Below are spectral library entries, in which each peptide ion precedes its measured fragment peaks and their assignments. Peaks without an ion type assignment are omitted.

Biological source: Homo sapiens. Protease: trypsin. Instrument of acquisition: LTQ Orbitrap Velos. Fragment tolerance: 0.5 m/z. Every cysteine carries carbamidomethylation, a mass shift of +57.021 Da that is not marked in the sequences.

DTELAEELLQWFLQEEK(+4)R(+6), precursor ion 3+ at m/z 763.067
MZ=328.06 | I=81 | ann=b3-H2O,
MZ=346.08 | I=45 | ann=b3,
MZ=441.25 | I=48 | ann=b4-H2O,
MZ=459.14 | I=78 | ann=b4,
MZ=512.27 | I=46 | ann=b5-H2O,
MZ=513.20 | I=19 | ann=b5-H2O isotope,
MZ=530.21 | I=66 | ann=b5,
MZ=637.42 | I=86 | ann=y9^2+,
MZ=641.32 | I=58 | ann=b6-H2O,
MZ=659.31 | I=60 | ann=b6,
MZ=693.67 | I=157 | ann=y10^2+,
MZ=742.27 | I=126 | ann=y11-NH3^2+,
MZ=750.65 | I=280 | ann=y11^2+,
MZ=815.03 | I=255 | ann=y12^2+,
MZ=879.45 | I=999 | ann=y13^2+,
MZ=915.43 | I=372 | ann=y14^2+,
MZ=971.33 | I=667 | ann=y15^2+,
MZ=1035.82 | I=475 | ann=y16^2+
How sure: high, 99%

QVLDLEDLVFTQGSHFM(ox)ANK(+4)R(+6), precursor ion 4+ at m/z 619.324
MZ=324.20 | I=24 | ann=b3-NH3,
MZ=435.11 | I=22 | ann=y11^3+,
MZ=439.26 | I=72 | ann=b4-NH3,
MZ=440.42 | I=21 | ann=b4-NH3 isotope,
MZ=483.94 | I=203 | ann=y12^3+,
MZ=517.06 | I=90 | ann=y13^3+,
MZ=537.41 | I=95 | ann=y9^2+,
MZ=593.13 | I=92 | ann=y15^3+ or y10-NH3^2+,
MZ=601.38 | I=184 | ann=y10^2+,
MZ=651.87 | I=324 | ann=y11^2+,
MZ=673.76 | I=337 | ann=y17^3+,
MZ=712.07 | I=557 | ann=y18^3+,
MZ=716.55 | I=118 | ann=y12-H2O^2+,
MZ=725.41 | I=999 | ann=y12^2+,
MZ=749.76 | I=406 | ann=y19^3+,
MZ=774.72 | I=216 | ann=y13^2+,
MZ=795.37 | I=133 | ann=b7-H2O,
MZ=813.44 | I=57 | ann=b7,
MZ=888.94 | I=60 | ann=y15^2+,
MZ=908.42 | I=211 | ann=b8-H2O,
MZ=926.45 | I=43 | ann=b8,
MZ=953.57 | I=28 | ann=y16^2+,
MZ=1007.48 | I=112 | ann=b9-H2O,
MZ=1025.50 | I=22 | ann=b9,
MZ=1026.58 | I=10 | ann=b9 isotope
How sure: high, 99%

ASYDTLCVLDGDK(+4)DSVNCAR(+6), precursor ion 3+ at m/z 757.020
MZ=526.23 | I=178 | ann=y4,
MZ=566.35 | I=229 | ann=y10^2+,
MZ=698.52 | I=685 | ann=y18-H2O^3+,
MZ=704.48 | I=836 | ann=y18^3+,
MZ=809.93 | I=856 | ann=y14^2+,
MZ=827.46 | I=98 | ann=y7,
MZ=892.40 | I=196 | ann=b8-H2O,
MZ=974.48 | I=999 | ann=y17^2+,
MZ=1047.07 | I=274 | ann=y18-H2O^2+,
MZ=1099.51 | I=97 | ann=y19^2+,
MZ=1138.41 | I=118 | ann=b10
How sure: high, 99%